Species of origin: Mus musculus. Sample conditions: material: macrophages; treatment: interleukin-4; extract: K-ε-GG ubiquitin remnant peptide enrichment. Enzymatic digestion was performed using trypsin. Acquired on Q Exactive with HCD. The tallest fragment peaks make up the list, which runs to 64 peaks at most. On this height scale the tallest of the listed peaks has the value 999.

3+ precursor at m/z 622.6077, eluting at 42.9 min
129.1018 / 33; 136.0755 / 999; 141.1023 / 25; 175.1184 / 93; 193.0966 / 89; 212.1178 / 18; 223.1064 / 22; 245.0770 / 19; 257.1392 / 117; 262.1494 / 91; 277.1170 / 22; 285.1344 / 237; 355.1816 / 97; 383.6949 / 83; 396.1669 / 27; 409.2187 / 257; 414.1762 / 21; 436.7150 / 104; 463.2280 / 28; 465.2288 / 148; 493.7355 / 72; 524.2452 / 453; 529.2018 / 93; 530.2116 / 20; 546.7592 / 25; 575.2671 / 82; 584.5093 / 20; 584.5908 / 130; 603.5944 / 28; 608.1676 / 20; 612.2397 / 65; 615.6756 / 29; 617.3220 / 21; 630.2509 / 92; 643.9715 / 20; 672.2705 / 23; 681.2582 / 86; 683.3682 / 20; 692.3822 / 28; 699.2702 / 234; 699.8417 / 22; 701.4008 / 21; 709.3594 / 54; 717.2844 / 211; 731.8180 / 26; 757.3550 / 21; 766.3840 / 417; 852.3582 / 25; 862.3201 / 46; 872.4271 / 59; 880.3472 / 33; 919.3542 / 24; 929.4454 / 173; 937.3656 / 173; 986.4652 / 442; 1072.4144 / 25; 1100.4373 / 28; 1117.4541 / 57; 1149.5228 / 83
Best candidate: HFEDTSYGYK(gg)DFSR (99%)
Mods: a diglycine remnant of ubiquitin on K10
Molecular formula: C83H112N22O28
Theoretical neutral mass: 1864.8016 Da
Error: -0.2 ppm
Explained intensity: 80%
Bonds covered: 12 of 13
Protein: Sestrin-1 (Sesn1, P58006)
Order not fixed by the main ion series: H1-F2
Annotated peaks:
129.1018 / 33 = unknown; 136.0755 / 999 = imm. Y; 141.1023 / 25 = unknown; 175.1184 / 93 = y1+; 193.0966 / 89 = unknown; 212.1178 / 18 = unknown; 223.1064 / 22 = unknown; 245.0770 / 19 = int ED; 257.1392 / 117 = a2+; 262.1494 / 91 = y2+; 277.1170 / 22 = int FE; 285.1344 / 237 = b2+; 355.1816 / 97 = unknown; 383.6949 / 83 = y5++; 396.1669 / 27 = b3-H2O+; 409.2187 / 257 = y3+; 414.1762 / 21 = b3+; 436.7150 / 104 = unknown; 463.2280 / 28 = int GYK(gg); 465.2288 / 148 = y6++; 493.7355 / 72 = y7++; 524.2452 / 453 = y4+; 529.2018 / 93 = b4+; 530.2116 / 20 = unknown; 546.7592 / 25 = unknown; 575.2671 / 82 = y8++; 584.5093 / 20 = unknown; 584.5908 / 130 = unknown; 603.5944 / 28 = unknown; 608.1676 / 20 = unknown; 612.2397 / 65 = b5-H2O+; 615.6756 / 29 = unknown; 617.3220 / 21 = unknown; 630.2509 / 92 = b5+; 643.9715 / 20 = unknown; 672.2705 / 23 = unknown; 681.2582 / 86 = unknown; 683.3682 / 20 = unknown; 692.3822 / 28 = unknown; 699.2702 / 234 = b6-H2O+; 699.8417 / 22 = unknown; 701.4008 / 21 = unknown; 709.3594 / 54 = unknown; 717.2844 / 211 = b6+; 731.8180 / 26 = unknown; 757.3550 / 21 = unknown; 766.3840 / 417 = y5+; 852.3582 / 25 = unknown; 862.3201 / 46 = unknown; 872.4271 / 59 = unknown; 880.3472 / 33 = b7+; 919.3542 / 24 = b8-H2O+; 929.4454 / 173 = y6+; 937.3656 / 173 = b8+; 986.4652 / 442 = y7+; 1072.4144 / 25 = unknown; 1100.4373 / 28 = b9+; 1117.4541 / 57 = unknown; 1149.5228 / 83 = y8+